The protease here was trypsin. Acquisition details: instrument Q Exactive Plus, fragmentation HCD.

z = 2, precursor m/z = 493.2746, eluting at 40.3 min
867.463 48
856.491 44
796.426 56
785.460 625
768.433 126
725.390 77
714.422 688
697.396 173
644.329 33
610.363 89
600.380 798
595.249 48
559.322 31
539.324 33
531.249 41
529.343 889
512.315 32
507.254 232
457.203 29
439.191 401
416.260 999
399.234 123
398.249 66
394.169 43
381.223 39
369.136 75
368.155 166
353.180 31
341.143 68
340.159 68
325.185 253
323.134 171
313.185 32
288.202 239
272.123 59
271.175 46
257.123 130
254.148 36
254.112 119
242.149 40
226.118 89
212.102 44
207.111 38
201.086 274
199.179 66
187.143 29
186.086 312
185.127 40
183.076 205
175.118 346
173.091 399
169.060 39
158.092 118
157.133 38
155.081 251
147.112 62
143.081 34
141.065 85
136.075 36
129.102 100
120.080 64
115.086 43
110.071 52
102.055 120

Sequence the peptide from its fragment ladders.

Neutral precursor mass: 984.535 Da, from m/z 493.2746 at charge 2+.

Series: y; read from: C-terminus; start: water plus a proton (19.018):
y1 175.118: +156.100 = R
y2 288.202: +113.084 = L/I
y3 416.260: +128.058 = Q
y4 529.343: +113.083 = L/I
y5 600.380: +71.037 = A
y6 714.422: +114.042 = N
y7 785.460: +71.038 = A
y8 856.491: +71.031 = A
Subtracting the last y ion from MH+: 129.05 = E

The b series is read from the N-terminus and starts from a proton (1.007):
b2 201.086: +200.079 = a gap (could be A + E, or C + P, in either order)
b3 272.123: +71.037 = A
b5 457.203: +185.080 = a gap (could be A + N, or G + Q, in either order)

The peptide EAANAIQLR is the match, with a theoretical mass of 984.535 Da. The ladders do not distinguish L from I.

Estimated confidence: almost certain
Ions assigned:
102.055 → a1
115.086 → AA-28 internal
143.081 → AA internal
157.133 → AI-28 internal
158.092 → y1-17
173.091 → a2
175.118 → y1
183.076 → b2-18
185.127 → AI internal
186.086 → AN internal
201.086 → b2
242.149 → IQ internal
254.112 → b3-18
257.123 → AAN internal
271.175 → y2-17
272.123 → b3
288.202 → y2
313.185 → AIQ internal
368.155 → b4-18
369.136 → b4-17
398.249 → y3-18
399.234 → y3-17
416.260 → y3
439.191 → b5-18
457.203 → b5
512.315 → y4-17
529.343 → y4
600.380 → y5
697.396 → y6-17
714.422 → y6
768.433 → y7-17
785.460 → y7
856.491 → y8